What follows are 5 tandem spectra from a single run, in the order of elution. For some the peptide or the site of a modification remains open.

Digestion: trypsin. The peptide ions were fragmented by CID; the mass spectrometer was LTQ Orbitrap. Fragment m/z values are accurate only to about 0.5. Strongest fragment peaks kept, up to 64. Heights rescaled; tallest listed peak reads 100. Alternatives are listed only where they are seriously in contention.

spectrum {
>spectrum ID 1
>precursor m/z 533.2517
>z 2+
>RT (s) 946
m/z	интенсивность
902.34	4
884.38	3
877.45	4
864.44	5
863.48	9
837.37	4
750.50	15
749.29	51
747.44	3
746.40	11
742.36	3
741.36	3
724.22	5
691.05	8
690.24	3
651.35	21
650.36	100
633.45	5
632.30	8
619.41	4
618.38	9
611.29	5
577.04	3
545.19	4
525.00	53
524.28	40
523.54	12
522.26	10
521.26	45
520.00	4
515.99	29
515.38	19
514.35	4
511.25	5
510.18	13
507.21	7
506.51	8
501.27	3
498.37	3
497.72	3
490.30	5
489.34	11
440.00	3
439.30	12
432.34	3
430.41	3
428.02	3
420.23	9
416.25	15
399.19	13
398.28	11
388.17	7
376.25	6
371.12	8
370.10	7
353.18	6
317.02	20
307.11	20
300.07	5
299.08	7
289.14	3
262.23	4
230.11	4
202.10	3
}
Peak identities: y5 650.36 | y6 749.29 | y4 521.26 | p-18^2 524.28 | y5 13C 651.35 | y2 307.11 | b3 317.02 | b4 416.25 | b4-17 399.19 | y4 13C 522.26 | y7 863.48 | y3 420.23 | y5-18 632.30 | b3-18 299.08 | a4 388.17 | y7 13C 864.44 | b8-17 902.34 | b5 545.19 | b7-18 741.36
Putative IDs:
* SN[Deamidated]NVETLC[Carbamidomethyl]K - 65%
* SNN[Deamidated]VETLC[Carbamidomethyl]K - 30%
These differ only in where the modification sits.

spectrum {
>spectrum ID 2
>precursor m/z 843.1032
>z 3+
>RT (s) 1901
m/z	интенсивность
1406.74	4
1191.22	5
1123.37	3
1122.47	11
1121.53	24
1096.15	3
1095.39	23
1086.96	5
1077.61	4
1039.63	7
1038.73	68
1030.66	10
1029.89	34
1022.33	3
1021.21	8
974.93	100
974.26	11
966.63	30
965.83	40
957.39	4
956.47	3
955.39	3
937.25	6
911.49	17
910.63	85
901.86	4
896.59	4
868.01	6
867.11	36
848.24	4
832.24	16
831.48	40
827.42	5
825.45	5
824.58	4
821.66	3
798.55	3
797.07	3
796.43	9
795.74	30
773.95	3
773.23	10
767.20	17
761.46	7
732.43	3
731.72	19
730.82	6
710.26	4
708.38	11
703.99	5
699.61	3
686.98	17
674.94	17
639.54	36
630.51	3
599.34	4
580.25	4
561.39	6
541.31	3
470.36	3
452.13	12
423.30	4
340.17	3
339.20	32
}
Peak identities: y15^2 831.48 | b12^2 639.54 | y14^2 795.74 | y10 1121.53 | y13^2 731.72 | y12^2 674.94 | y10 13C 1122.47 | y10^2 561.39 | b13^2 703.99 | b22^2 1191.22 | b13 1406.74 | y7 896.59 | y5 710.26
Putative IDs:
* PVQMQQPGAELVKPGASVKM[Carbamidomethyl]SC[Carbamidomethyl]K - 25%
* PVQMQQPGAELVKPGASVK[Carbamidomethyl]MSC[Carbamidomethyl]K - 15%
These differ only in where the modification sits.

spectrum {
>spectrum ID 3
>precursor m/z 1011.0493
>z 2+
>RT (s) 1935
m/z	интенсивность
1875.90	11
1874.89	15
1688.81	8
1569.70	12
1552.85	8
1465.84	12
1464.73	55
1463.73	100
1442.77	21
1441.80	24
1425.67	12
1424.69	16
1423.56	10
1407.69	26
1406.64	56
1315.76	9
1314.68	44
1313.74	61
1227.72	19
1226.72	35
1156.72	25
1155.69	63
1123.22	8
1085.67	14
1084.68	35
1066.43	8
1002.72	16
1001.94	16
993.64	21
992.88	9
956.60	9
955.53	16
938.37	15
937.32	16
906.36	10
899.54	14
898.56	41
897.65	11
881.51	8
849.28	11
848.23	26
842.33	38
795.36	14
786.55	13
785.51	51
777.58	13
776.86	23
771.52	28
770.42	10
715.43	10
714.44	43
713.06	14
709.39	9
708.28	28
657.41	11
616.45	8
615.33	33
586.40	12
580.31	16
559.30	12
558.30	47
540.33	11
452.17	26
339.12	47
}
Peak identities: b13 1463.73 | y11 1155.69 | b13 13C 1464.73 | y8 785.51 | y6 558.30 | y9 898.56 | y10 1084.68 | y11 13C 1156.72 | b9 937.32 | p-18^2 1001.94 | b18 1874.89 | y9 13C 899.54 | y10 13C 1085.67 | y8 13C 786.55 | y6 13C 559.30 | b18 13C 1875.90 | y6-18 540.33 | b16 1688.81 | y9-17 881.51
Putative IDs:
* PVQMQQPGAE[Carbamidomethyl]LVKPGASVK - 25%
* PVQM[Carbamidomethyl]QQPGAELVKPGASVK - 5%
* PVQMQQPGAELVK[Carbamidomethyl]PGASVK - 5%
These differ only in where the modification sits.

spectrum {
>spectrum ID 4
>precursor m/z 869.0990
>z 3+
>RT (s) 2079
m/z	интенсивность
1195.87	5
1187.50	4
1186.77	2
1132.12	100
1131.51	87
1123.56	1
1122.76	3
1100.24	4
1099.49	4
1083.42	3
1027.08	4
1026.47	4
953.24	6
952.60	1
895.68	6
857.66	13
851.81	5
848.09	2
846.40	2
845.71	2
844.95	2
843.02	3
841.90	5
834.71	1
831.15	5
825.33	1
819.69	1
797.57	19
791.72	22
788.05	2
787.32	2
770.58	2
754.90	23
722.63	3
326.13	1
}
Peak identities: y19^2 1131.51 | y19^3 754.90 | y20-18^3 791.72 | y20^3 797.57 | b7 857.66 | b15^2 895.68 | y21^3 831.15 | y20^2 1195.87 | y17^2 1026.47 | y18^3 722.63 | y18^2 1083.42 | y19-18^2 1122.76
Putative IDs:
* NTQPIM[Carbamidomethyl]DTDGSYFVYSKLNVQK - 15%
* NTQPIMD[Carbamidomethyl]TDGSYFVYSKLNVQK - 10%
* NTQPIMDTDGSYFVYSK[Carbamidomethyl]LNVQK - 5%
* NTQPIMDTD[Carbamidomethyl]GSYFVYSKLNVQK - 5%
These differ only in where the modification sits.

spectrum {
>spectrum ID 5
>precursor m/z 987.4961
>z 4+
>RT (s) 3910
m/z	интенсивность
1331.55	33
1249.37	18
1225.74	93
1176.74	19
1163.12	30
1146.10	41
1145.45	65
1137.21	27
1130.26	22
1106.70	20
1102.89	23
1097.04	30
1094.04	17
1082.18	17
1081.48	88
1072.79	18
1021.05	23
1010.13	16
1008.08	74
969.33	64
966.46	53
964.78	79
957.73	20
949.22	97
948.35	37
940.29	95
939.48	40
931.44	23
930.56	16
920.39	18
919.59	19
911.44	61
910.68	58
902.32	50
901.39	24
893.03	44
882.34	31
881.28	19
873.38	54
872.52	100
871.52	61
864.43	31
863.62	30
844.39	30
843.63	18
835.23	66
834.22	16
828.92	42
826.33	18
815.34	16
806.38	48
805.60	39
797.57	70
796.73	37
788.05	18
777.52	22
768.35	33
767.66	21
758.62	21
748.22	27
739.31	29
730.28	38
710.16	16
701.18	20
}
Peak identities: y18^2 1081.48 | y17^2 1008.08 | y19^2 1145.45 | b17^2 966.46 | b16^2 893.03 | b15^2 828.92 | b12 1331.55 | y30^3 1163.12 | y28^3 1097.04 | b19^2 1102.89 | y26^3 1021.05 | b29^3 1106.70 | b20^2 1176.74 | b19-18^2 1094.04 | b18^2 1010.13
Putative IDs:
* VTC[Carbamidomethyl]VVVDISKDDPEVQFSWFVDDVEVHTAQTKPR with an M+1 precursor - 90%
Order not fixed by the main ion series: V1-V4, D7-I8, S9-D12, P13-V15, V21-A29, Q30-R34